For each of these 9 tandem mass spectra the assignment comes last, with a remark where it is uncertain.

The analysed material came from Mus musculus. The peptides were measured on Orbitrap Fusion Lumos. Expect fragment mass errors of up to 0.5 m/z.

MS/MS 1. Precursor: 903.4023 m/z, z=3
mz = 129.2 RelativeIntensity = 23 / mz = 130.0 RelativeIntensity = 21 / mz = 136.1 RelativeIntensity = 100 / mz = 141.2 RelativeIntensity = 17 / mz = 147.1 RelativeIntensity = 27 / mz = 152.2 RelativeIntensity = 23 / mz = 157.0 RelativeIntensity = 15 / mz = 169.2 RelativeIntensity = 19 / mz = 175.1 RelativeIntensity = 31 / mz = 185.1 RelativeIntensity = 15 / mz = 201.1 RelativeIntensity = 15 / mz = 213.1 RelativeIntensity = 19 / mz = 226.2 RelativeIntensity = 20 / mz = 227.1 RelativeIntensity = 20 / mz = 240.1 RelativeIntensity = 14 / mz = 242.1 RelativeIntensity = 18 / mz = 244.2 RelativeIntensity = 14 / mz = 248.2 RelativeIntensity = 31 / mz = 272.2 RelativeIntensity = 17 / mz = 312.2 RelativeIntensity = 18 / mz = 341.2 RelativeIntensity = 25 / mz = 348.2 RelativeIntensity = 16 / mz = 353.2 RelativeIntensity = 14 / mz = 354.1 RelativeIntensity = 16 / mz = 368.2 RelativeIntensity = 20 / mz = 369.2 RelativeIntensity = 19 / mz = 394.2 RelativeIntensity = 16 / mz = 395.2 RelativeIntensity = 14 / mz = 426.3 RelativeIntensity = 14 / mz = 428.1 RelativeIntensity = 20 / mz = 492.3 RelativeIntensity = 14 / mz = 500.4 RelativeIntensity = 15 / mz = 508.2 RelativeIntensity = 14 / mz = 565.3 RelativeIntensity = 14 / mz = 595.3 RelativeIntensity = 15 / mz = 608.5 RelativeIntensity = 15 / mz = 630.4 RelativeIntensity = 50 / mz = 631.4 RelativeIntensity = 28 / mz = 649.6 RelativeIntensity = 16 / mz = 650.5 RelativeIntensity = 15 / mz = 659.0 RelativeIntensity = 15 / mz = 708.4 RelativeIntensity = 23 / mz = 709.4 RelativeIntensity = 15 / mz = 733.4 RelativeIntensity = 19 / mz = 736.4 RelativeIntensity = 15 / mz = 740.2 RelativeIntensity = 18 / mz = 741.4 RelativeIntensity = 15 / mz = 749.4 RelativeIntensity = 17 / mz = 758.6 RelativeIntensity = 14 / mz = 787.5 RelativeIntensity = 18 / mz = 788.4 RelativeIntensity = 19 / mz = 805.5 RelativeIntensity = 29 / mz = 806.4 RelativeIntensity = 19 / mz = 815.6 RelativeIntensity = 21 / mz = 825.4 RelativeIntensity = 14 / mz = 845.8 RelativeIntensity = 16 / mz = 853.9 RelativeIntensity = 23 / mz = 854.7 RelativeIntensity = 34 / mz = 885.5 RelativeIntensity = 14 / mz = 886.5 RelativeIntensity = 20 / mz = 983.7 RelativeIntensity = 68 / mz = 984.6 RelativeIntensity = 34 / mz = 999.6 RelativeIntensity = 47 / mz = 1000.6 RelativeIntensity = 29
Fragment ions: no assignments
Potential peptides: unassigned

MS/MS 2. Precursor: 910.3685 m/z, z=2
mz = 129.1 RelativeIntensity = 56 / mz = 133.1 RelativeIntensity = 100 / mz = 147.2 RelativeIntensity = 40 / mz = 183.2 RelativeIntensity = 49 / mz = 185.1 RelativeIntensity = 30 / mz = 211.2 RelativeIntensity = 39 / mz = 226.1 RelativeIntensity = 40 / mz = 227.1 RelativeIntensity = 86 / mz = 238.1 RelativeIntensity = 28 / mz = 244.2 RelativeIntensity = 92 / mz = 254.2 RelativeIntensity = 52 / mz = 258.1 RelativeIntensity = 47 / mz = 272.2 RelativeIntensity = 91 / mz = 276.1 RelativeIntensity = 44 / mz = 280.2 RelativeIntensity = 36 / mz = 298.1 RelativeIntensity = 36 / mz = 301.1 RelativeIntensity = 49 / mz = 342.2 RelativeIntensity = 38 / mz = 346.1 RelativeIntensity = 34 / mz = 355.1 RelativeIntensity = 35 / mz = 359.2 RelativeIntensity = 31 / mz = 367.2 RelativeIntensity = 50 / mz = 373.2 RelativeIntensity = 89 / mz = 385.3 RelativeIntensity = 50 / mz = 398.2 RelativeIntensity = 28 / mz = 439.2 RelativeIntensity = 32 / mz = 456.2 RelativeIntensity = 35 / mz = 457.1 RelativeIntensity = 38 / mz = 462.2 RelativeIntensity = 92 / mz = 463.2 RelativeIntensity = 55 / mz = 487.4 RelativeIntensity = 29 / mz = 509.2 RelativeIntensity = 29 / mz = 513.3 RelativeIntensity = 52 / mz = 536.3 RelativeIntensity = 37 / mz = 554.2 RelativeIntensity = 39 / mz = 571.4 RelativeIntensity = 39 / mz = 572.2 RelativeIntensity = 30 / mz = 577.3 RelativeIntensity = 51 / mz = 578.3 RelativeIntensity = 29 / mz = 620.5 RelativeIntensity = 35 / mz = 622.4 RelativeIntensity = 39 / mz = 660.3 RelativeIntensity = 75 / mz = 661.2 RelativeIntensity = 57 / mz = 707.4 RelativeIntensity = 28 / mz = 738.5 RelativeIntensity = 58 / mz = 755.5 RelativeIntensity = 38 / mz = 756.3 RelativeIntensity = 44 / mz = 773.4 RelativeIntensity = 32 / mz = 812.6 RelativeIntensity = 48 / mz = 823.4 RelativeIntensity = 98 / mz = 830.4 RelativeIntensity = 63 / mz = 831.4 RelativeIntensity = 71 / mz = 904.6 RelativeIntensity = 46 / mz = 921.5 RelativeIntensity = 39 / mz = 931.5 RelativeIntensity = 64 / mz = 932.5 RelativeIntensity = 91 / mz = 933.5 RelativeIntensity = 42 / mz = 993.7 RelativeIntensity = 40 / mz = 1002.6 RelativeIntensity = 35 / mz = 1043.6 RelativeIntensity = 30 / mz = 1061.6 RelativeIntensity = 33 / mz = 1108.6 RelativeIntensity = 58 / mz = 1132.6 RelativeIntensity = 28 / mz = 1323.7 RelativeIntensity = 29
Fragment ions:
147.2	y1
276.1	y2
373.2	y3
554.2	y4
211.2	b2
298.1	b3
385.3	b4
129.1	y1-H2O
456.2	y4-H3PO4
513.3	y5-H3PO4
738.5	y7-H3PO4
1002.6	y9-H3PO4
280.2	b3-H2O
367.2	b4-H2O
622.4	b7-H3PO4
183.2	a2
Potential peptides:
#1 LPSSPAS[+79.9663]PS[+79.9663]PKGT[+79.9663]PEK: 65%
#2 LPSS[+79.9663]PASPS[+79.9663]PKGT[+79.9663]PEK: 25%
#3 LPS[+79.9663]SPASPS[+79.9663]PKGT[+79.9663]PEK: 10%
The fragments leave the site open.
Protein match: Band 4.1-like protein 1 (Epb41l1, Q9Z2H5)

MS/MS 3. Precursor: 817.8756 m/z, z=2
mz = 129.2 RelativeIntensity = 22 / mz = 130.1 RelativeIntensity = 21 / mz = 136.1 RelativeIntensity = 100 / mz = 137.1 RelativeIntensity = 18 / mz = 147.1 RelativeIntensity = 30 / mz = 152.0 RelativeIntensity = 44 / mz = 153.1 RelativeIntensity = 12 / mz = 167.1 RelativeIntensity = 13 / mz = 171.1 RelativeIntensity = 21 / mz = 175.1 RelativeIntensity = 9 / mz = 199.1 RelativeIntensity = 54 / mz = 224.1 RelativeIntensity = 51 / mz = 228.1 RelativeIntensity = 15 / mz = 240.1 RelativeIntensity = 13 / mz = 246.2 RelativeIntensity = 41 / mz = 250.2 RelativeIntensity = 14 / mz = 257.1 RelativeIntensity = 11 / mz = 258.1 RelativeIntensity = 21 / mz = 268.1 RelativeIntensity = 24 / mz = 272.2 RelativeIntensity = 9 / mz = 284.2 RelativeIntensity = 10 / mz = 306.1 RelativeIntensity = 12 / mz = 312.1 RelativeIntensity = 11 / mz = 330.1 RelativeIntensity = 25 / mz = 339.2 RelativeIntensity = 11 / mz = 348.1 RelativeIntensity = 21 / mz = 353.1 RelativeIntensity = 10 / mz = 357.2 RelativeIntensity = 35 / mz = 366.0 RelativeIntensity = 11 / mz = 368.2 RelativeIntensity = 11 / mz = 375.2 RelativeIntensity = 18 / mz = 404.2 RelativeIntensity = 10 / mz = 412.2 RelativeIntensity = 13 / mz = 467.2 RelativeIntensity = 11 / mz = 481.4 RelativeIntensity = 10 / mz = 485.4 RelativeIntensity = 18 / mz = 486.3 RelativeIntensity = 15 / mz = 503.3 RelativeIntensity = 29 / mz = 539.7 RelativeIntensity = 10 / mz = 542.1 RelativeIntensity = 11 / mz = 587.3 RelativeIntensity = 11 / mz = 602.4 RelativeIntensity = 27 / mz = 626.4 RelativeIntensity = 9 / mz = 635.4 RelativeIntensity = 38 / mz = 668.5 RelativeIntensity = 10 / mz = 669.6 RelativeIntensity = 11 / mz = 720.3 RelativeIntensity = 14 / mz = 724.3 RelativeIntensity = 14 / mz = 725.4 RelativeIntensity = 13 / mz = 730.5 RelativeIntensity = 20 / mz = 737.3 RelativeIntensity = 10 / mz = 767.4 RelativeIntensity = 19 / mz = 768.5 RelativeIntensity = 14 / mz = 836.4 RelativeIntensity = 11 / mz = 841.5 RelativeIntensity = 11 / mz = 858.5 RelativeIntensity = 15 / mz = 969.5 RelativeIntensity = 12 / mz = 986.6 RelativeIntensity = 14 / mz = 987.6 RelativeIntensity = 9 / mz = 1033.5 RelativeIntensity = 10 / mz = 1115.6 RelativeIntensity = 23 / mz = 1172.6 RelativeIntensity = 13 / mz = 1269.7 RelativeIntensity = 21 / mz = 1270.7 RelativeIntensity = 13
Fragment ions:
147.1	y1
246.2	y2
375.2	y3
503.3	y4
602.4	y5
730.5	y6
858.5	y7
986.6	y8
1115.6	y9
1172.6	y10
1269.7	y11
635.4	y11++
767.4	y13++
199.1	b2
366.0	b3
1033.5	b9
129.2	y1-H2O
228.1	y2-H2O
841.5	y7-NH3
969.5	y8-NH3
268.1	b3-H3PO4
348.1	b3-H2O
171.1	a2
987.6	y8 13C
1270.7	y11 13C
Potential peptides:
#1 TPS[+79.9663]PGEQQQVQEVK: 98%
Calculated monoisotopic mass: 1633.7349 Da
Cleavages seen: 13 of 13
Protein match: Small membrane A-kinase anchor protein (Q9CPS8)
Order not fixed by the main ion series: none

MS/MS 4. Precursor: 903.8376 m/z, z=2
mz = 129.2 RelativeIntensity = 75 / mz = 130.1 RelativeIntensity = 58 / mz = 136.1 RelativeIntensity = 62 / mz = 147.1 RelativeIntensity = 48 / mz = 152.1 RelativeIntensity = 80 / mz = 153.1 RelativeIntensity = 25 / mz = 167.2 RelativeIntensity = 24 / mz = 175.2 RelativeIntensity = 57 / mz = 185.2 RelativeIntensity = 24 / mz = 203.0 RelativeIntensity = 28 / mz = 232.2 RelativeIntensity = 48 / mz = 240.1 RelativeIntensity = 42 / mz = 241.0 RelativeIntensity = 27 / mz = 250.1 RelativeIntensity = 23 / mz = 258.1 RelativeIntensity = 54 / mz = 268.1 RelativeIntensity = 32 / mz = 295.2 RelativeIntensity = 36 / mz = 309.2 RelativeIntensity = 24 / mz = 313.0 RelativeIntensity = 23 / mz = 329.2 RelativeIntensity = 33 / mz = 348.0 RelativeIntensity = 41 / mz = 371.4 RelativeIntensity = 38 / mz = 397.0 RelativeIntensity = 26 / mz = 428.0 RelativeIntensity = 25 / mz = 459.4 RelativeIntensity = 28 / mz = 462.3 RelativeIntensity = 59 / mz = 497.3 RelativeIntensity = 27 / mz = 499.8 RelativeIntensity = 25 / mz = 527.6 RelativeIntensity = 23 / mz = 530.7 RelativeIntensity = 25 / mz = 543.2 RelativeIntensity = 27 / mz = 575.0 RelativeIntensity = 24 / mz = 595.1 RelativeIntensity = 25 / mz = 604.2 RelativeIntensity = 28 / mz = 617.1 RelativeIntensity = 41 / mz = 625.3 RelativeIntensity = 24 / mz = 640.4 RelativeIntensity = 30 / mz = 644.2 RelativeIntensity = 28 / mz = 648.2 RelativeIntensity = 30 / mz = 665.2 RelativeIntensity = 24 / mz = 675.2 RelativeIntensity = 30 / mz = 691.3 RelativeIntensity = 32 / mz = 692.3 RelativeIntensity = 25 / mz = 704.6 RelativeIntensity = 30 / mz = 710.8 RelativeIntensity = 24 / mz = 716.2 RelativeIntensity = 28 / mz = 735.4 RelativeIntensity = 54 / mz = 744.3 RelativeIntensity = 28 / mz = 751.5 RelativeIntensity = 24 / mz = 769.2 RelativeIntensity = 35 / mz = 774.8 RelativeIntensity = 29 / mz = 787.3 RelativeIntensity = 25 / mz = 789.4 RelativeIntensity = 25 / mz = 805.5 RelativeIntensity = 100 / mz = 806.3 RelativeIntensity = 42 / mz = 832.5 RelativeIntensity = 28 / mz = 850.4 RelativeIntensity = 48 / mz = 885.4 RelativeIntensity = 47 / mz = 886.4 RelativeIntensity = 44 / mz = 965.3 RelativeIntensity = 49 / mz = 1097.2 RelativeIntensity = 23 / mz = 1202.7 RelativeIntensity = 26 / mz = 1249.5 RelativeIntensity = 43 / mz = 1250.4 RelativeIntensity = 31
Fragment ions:
232.2	y2
462.3	y4
735.4	y7
850.4	y8
965.3	y9
203.0	b2
604.2	b6
832.5	y8-H2O
1249.5	y13-H3PO4
625.3	y13-H3PO4++
185.2	b2-H2O
744.3	b8-H3PO4
175.2	y1 or a2
1250.4	y13-H3PO4 13C
Potential peptides:
#1 TTQEGSS[+79.9663]ADDTGDTEGR: 65%
#2 TTQEGS[+79.9663]SADDTGDTEGR: 30%
The fragments leave the site open.
Protein match: Transcriptional regulator ATRX (Atrx, Q61687)

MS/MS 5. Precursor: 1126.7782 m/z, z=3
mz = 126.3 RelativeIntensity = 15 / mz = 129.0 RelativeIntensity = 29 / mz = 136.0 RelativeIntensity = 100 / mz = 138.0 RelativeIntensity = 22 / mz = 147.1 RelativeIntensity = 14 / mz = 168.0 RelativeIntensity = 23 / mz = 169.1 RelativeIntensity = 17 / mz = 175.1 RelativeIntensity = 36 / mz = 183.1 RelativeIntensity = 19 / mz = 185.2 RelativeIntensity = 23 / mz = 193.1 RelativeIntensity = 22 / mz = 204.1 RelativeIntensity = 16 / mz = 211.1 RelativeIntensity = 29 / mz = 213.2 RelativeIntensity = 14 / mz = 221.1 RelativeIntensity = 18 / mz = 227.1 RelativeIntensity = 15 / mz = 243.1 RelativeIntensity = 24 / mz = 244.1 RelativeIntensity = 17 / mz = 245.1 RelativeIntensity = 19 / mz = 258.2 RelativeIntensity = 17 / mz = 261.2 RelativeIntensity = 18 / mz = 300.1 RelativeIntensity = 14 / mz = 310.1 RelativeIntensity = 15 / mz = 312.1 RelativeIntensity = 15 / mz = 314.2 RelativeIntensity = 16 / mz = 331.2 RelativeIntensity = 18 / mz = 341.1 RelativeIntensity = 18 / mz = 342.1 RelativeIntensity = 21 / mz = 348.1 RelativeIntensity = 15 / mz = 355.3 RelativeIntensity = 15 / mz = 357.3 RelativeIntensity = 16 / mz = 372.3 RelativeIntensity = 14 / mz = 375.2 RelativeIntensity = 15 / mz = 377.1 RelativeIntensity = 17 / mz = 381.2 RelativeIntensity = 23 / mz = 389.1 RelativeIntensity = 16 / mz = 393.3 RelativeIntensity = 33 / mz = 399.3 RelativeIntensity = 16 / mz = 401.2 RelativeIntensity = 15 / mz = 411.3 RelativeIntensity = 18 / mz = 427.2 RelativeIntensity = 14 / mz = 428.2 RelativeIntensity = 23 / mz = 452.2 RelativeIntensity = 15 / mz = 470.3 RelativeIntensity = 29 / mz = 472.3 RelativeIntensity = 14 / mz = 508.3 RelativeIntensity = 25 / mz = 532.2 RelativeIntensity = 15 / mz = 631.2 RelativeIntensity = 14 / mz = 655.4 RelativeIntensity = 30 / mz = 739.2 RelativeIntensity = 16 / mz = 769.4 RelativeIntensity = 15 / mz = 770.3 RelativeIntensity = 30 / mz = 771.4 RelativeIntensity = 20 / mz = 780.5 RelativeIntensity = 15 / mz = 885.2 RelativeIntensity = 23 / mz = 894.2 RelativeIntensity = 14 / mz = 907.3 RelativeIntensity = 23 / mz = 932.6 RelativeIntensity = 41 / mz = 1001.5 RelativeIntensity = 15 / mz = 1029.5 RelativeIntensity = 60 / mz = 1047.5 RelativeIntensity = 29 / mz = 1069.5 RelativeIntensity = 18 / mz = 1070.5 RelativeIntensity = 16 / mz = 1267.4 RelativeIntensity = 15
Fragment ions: no assignments
Potential peptides: none found

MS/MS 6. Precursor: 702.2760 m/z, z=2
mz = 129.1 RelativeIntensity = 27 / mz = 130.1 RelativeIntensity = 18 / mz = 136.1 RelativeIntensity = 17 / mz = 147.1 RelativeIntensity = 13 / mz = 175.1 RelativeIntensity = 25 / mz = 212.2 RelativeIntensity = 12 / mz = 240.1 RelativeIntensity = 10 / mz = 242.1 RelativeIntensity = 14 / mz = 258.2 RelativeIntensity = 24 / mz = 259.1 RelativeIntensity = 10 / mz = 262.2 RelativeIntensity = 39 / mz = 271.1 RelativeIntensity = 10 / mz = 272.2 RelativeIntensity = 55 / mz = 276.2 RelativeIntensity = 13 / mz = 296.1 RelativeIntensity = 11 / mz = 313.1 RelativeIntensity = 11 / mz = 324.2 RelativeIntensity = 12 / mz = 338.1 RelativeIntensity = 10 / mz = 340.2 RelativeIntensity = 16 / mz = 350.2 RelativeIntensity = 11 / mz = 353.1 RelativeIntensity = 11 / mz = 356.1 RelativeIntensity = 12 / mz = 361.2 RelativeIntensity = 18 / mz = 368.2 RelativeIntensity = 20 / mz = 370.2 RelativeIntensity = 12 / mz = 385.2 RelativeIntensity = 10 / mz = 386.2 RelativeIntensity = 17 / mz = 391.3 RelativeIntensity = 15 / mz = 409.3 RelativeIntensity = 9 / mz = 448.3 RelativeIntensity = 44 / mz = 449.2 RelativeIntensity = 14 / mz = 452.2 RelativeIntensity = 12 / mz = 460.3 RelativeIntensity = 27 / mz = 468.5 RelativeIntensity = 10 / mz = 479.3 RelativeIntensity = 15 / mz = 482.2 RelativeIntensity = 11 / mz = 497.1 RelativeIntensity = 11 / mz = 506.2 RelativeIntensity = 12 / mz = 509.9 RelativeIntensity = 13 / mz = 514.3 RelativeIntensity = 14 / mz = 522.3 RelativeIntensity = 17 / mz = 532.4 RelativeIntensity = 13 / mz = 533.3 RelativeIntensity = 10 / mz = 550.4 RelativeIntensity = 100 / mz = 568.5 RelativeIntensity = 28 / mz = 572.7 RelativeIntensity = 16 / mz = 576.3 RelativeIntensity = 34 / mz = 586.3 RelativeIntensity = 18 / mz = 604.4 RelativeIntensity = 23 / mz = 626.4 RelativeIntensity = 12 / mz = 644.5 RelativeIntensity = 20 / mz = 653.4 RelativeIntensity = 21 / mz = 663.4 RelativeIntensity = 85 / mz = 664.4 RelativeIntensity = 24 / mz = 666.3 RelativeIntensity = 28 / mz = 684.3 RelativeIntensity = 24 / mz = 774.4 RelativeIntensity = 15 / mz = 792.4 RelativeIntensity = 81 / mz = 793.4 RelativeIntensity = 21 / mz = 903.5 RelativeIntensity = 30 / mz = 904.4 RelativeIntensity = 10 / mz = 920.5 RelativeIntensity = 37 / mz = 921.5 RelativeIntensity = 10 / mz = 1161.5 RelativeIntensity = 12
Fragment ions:
175.1	y1
262.2	y2
361.2	y3
448.3	y4
576.3	y5
663.4	y6
792.4	y7
920.5	y8
774.4	y7-H2O
903.5	y8-NH3
1161.5	y11-H3PO4
271.1	b4-H3PO4
386.2	b5-H3PO4
514.3	b6-H3PO4
653.4	prec-H3PO4++
449.2	y4 13C
664.4	y6 13C
793.4	y7 13C
904.4	y8-NH3 13C
921.5	y8 13C
Potential peptides:
#1 GSGS[+79.9663]DQESQSVSR: 60%
#2 GS[+79.9663]GSDQESQSVSR: 40%
The fragments leave the site open.
Protein match: Zinc finger protein 536 (Znf536, Q8K083)

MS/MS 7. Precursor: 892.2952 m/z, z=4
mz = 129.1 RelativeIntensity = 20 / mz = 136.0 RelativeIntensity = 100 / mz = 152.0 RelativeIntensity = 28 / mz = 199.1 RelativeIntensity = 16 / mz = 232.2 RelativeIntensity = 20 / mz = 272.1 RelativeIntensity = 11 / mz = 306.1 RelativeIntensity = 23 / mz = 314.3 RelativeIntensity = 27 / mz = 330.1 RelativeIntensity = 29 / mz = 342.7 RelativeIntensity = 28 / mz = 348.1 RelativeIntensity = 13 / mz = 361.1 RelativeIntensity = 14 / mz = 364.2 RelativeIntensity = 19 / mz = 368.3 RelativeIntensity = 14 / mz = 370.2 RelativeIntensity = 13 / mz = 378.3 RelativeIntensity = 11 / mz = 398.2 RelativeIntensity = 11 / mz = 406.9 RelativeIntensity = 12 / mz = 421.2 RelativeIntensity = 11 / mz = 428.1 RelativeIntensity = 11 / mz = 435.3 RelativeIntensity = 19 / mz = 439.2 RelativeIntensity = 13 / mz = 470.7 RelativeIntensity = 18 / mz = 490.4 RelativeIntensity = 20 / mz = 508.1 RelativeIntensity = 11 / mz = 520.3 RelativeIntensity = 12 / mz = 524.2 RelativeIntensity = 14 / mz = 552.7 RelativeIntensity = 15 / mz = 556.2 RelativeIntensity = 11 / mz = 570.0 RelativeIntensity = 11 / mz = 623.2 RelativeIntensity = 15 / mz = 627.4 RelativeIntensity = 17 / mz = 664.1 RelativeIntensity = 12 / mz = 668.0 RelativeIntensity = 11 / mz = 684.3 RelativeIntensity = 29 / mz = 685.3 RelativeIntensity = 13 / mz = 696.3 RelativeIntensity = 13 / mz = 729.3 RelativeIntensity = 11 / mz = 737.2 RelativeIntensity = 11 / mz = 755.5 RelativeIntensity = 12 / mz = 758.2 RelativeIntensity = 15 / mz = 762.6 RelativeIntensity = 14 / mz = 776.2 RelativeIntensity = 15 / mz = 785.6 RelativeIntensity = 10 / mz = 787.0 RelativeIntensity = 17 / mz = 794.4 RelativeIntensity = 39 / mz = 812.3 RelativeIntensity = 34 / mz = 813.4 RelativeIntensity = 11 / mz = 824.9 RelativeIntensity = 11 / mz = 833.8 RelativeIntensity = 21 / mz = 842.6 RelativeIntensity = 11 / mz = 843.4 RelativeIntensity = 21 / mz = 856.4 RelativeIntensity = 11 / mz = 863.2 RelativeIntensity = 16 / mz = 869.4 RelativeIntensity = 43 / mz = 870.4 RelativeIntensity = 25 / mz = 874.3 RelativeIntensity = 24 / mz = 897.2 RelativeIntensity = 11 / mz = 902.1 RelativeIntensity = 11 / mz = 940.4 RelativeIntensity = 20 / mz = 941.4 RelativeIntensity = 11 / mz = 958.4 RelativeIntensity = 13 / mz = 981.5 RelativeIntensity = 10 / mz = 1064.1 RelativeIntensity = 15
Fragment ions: no assignments
Potential peptides: no peptide assigned

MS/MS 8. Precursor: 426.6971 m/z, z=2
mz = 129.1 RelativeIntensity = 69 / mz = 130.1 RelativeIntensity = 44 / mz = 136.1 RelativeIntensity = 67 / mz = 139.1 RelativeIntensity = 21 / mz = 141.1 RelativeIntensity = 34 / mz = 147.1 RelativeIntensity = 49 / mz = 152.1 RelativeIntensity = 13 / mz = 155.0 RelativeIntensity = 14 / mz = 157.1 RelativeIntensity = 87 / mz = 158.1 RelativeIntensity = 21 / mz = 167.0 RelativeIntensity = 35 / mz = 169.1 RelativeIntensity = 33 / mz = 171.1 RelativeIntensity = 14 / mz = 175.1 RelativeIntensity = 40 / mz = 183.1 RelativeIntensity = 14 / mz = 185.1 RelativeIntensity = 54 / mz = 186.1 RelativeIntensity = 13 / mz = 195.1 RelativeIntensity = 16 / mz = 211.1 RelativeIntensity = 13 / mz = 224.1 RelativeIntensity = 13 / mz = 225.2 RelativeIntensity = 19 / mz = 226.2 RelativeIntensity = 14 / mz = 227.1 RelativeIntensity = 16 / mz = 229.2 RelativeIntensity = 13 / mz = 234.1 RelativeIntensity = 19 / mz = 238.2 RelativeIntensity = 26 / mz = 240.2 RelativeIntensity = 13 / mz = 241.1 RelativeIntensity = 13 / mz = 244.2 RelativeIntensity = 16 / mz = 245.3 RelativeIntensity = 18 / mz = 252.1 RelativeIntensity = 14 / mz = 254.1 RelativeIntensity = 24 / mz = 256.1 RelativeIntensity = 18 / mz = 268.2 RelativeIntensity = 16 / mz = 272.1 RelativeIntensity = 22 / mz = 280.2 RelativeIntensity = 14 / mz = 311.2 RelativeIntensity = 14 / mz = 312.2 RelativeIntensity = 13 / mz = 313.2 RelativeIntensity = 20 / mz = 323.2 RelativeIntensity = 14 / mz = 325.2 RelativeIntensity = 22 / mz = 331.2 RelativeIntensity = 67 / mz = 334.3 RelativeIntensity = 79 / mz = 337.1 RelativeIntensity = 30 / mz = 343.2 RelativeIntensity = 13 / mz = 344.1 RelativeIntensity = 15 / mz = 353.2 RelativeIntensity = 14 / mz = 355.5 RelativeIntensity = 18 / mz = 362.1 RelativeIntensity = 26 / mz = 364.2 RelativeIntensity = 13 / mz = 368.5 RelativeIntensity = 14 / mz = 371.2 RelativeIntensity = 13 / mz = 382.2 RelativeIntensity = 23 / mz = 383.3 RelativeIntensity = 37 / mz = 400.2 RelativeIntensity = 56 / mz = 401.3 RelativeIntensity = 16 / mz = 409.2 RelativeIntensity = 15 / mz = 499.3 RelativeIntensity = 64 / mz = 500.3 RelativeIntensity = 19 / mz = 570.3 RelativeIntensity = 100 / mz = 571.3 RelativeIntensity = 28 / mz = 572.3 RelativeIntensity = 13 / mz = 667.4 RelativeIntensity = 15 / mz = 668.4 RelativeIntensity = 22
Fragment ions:
147.1	y1
234.1	y2
331.2	y3
668.4	y6
383.3	y7++
185.1	b2
256.1	b3
129.1	y1-H2O
313.2	y3-H2O
400.2	y4-H3PO4
499.3	y5-H3PO4
570.3	y6-H3PO4
667.4	y7-H3PO4
167.0	b2-H2O
238.2	b3-H2O
337.1	b4-H2O
157.1	a2
401.3	y4-H3PO4 13C
500.3	y5-H3PO4 13C
571.3	y6-H3PO4 13C
Potential peptides:
#1 SPAVS[+79.9663]PSK: 99%
Calculated monoisotopic mass: 851.3790 Da
Cleavages seen: 6 of 7
Protein match: Beta-adducin (Add2, Q9QYB8)
Order not fixed by the main ion series: V4-S5

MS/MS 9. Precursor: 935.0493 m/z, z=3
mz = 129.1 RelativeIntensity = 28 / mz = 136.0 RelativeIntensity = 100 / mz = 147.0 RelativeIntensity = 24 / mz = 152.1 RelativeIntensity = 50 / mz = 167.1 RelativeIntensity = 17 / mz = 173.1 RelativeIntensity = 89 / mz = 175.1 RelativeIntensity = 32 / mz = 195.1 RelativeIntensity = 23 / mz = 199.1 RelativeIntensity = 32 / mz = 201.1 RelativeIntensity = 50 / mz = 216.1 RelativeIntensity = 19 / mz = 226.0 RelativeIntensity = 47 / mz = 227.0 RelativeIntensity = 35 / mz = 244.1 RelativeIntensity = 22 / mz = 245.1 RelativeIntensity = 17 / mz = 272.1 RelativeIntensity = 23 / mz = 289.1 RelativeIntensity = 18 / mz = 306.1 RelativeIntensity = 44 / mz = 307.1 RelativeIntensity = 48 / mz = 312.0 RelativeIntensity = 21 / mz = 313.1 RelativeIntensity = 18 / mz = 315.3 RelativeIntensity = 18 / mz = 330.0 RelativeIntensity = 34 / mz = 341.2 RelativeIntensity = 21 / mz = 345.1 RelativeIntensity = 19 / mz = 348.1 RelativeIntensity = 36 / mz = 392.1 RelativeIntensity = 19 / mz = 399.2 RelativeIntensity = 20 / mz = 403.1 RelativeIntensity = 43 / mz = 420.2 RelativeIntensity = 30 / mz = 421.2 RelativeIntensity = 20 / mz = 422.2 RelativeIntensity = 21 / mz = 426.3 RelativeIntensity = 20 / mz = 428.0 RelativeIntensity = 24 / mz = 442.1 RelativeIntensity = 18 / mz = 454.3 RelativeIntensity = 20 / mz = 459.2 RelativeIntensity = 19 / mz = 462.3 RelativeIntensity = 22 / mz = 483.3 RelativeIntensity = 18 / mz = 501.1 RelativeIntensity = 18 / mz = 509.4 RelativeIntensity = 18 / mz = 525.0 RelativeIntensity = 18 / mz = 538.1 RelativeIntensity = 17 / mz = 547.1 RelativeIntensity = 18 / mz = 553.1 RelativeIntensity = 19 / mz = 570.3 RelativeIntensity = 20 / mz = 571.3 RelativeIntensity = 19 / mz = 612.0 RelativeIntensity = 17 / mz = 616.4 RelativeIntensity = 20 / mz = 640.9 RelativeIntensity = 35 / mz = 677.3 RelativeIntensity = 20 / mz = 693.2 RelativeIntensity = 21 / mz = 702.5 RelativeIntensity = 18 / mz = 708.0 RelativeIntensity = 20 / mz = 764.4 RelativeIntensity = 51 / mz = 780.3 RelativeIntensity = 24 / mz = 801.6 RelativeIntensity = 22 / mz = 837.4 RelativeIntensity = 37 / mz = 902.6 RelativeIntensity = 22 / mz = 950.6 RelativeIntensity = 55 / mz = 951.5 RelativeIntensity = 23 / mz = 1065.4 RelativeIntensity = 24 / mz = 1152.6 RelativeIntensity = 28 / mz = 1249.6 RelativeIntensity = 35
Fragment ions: no assignments
Potential peptides: unknown